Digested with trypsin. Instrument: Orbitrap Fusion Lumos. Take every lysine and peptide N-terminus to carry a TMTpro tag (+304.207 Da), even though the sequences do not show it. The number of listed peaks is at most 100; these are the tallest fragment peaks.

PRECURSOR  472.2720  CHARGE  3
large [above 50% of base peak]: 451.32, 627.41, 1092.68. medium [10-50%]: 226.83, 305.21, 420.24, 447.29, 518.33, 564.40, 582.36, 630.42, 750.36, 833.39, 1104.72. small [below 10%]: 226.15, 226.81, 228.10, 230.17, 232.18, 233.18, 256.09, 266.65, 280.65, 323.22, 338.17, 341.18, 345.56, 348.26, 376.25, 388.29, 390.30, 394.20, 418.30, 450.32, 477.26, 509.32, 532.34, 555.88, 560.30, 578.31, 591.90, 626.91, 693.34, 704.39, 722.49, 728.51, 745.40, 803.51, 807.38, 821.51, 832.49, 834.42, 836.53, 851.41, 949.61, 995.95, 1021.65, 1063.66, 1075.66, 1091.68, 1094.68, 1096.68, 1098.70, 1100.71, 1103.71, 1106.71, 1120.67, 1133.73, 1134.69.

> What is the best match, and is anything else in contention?
N(+0.98)GTDGTIK (prob. 0.99)

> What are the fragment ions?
{"y1": 451.32, "y2": 564.40, "b1": 420.24, "b2": 477.26, "b3": 578.31, "b4": 693.34, "b5": 750.36, "b6": 851.41, "b3-H2O": 560.30, "b6-H2O": 833.39, "cleaved tag": 305.21}

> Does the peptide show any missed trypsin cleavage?
It has none.

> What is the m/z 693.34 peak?
m/z 693.34 is assigned as b4, that is, the first 4 residues (NGTD), charge 1+.

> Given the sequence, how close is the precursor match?
The calculated value is m/z 472.2726, and the resulting error is -1.3 ppm.